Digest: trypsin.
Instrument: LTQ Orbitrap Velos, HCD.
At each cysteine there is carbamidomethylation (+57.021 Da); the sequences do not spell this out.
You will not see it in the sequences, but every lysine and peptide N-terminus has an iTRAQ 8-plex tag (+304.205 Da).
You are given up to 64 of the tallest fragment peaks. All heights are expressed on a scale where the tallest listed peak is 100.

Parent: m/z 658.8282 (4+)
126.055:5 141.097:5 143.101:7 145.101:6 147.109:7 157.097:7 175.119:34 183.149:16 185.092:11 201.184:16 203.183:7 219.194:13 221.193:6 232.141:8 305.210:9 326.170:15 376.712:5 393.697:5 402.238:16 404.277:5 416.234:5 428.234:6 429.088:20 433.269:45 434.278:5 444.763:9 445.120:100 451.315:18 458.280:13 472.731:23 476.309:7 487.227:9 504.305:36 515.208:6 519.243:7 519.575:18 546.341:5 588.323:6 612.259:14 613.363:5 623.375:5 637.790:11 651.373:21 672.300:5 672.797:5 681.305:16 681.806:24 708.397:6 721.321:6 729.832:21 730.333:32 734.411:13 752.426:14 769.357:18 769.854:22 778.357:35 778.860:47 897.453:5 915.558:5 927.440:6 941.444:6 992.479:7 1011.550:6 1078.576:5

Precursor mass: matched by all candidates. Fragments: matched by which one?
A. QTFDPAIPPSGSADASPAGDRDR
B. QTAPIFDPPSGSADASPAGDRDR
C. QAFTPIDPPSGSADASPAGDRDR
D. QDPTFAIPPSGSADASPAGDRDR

Best fit: C

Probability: 99%
Assigned peaks:
y16++ isotope 778.860
b1+ 433.269
b2+ 504.305
y16++ 778.357
y1+ 175.119
y15++ isotope 730.333
y14++ isotope 681.806
y9++ 472.731
y16-NH3++ 769.854
y15++ 729.832
b3+ 651.373
y7-NH3+ 769.357
y14++ 681.305
int(PID) 326.170
b4+ 752.426
b4-H2O+ 734.411
int(PS) 185.092
y13++ 637.790
intact tag 305.210
a2+ 476.309
int(PS-CO) 157.097
y16+++ 519.243
y15-NH3++ 721.321
y3-H2O+ 428.234
int(PSGSAD) 515.208
y7++ 393.697
a3+ 623.375
b1+ isotope 434.278
y14-NH3++ 672.797
y6-NH3+ 672.300